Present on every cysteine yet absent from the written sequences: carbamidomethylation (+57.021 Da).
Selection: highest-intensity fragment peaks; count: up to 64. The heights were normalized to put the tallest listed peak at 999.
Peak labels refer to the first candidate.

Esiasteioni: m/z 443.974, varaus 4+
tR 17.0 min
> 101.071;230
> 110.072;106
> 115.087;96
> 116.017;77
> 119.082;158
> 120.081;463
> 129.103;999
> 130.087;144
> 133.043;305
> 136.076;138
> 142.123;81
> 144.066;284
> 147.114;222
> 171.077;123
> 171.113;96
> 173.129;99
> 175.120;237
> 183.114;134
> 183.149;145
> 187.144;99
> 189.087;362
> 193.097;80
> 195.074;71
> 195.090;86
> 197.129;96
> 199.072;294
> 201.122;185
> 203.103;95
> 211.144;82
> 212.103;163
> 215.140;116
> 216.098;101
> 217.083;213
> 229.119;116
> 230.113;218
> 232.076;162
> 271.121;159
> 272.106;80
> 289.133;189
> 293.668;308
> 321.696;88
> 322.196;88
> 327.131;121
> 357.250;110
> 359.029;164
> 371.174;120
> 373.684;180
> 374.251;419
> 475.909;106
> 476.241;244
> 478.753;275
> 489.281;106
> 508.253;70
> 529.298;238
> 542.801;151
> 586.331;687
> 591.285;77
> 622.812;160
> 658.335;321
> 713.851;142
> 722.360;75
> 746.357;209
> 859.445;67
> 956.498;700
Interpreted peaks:
mz,ion
175.120,y1 +R
374.251,y3 +KA
489.281,y4 +D
586.331,y5 +P
293.668,y5++
746.357,y6 +C
373.684,y6++
859.445,y7 +L
956.498,y8 +P
478.753,y8++
542.801,y9++ +K
622.812,y10++ +C
658.335,y11++ +A
722.360,y12++ +Q
229.119,b2 +ID
713.851,y12-NH3++
201.122,a2
371.174,internal-PLC
101.071,immonium Q
133.043,immonium C(cam)
Leading candidate: IDTQACKPLCPDKAR (secure)
Formula: C73H125N23O24S2 | Matched intensity: 41% | Backbone bonds with an ion: 12 of 14 | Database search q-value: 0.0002 | From protein: Alpha-2-HS-glycoprotein 1 (ahsg1, A0A1S3KKE9) | Organism: Salmo salar | Neutral mass: 1771.867 Da

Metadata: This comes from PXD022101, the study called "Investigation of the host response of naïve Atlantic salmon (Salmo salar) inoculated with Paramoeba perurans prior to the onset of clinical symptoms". The specimen is from Salmo salar. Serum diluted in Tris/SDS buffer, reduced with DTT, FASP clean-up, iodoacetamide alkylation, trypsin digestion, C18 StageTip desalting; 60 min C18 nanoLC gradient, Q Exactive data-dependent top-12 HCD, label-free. Conditions of this sample: material: blood serum. Digested with trypsin. The mass spectrometer used was Q Exactive, with HCD as the fragmentation method.